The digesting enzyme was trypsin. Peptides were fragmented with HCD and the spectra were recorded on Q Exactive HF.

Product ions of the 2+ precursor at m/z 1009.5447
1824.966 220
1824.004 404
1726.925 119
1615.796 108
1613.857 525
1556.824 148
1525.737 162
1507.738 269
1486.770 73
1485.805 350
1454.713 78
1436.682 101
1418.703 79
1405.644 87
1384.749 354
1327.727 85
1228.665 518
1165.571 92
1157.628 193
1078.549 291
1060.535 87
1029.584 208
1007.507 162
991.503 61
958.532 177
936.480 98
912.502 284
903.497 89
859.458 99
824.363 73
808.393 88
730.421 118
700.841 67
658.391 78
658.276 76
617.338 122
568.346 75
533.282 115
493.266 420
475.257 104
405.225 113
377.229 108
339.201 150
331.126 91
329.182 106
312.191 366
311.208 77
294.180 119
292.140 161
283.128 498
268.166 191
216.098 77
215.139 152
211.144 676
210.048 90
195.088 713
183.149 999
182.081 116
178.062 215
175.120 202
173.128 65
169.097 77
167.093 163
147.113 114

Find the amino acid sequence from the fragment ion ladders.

The precursor, m/z 1009.5447 with charge state 2+, has neutral mass 2017.075 Da.

y series from the C-terminal end, starting value H2O + H+ (19.018):
y1 175.120: +156.102 = R
y ion 617.338: +442.218 = a gap, not read here
y ion 730.421: +113.083 = L/I
y ion 859.458: +129.037 = E
y ion 958.532: +99.074 = V
y ion 1029.584: +71.052 = A
y ion 1157.628: +128.044 = Q
y ion 1228.665: +71.037 = A
y ion 1327.727: +99.062 = V
y ion 1384.749: +57.022 = G
y ion 1485.805: +101.056 = T
y ion 1556.824: +71.019 = A
y ion 1613.857: +57.033 = G
y ion 1726.925: +113.068 = L/I
Last y -> MH+ (whole peptide): 291.16 = possibly K + Y (order not shown)

b series | from N-terminus | start H+ (1.007):
b2 195.088: +194.081 = possibly G + H (order not shown)
b3 292.140: +97.052 = P
b4 405.225: +113.085 = L/I
b ion 533.282: +128.057 = possibly Q, or A + G (order not shown)

Partial sequence: [194.081]PLGATGVAQAVEL[442.218]R. L stands for leucine or isoleucine, which have the same mass.

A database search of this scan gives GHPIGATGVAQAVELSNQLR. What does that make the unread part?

194.081 = GH (calculated 194.080)
442.218 = SNQL (calculated 442.218)
Its calculated mass is 2017.070 Da, and the precursor gives 2017.075.

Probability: 0.99
Peaks accounted for: 167.093 = a2; 175.120 = y1; 183.149 = internal PI-28; 195.088 = b2; 211.144 = internal PI; 268.166 = internal PIG; 292.140 = b3; 339.201 = internal PIGA; 377.229 = a4; 405.225 = b4; 533.282 = b6; 617.338 = y5; 730.421 = y6; 859.458 = y7; 903.497 = y18-18^2+; 912.502 = y18^2+; 958.532 = y8; 1029.584 = y9; 1157.628 = y10; 1228.665 = y11; 1327.727 = y12; 1384.749 = y13; 1485.805 = y14; 1556.824 = y15; 1613.857 = y16; 1726.925 = y17; 1824.004 = y18
Further peaks fit a co-eluting peptide: LSQIEIHDAASTTSAPITY/2 at m/z 1009.51, with 182.081 = y1; 283.128 = y2; 329.182 = b3; 493.266 = y4; 936.480 = b8; 1078.549 = b10; 1454.713 = b14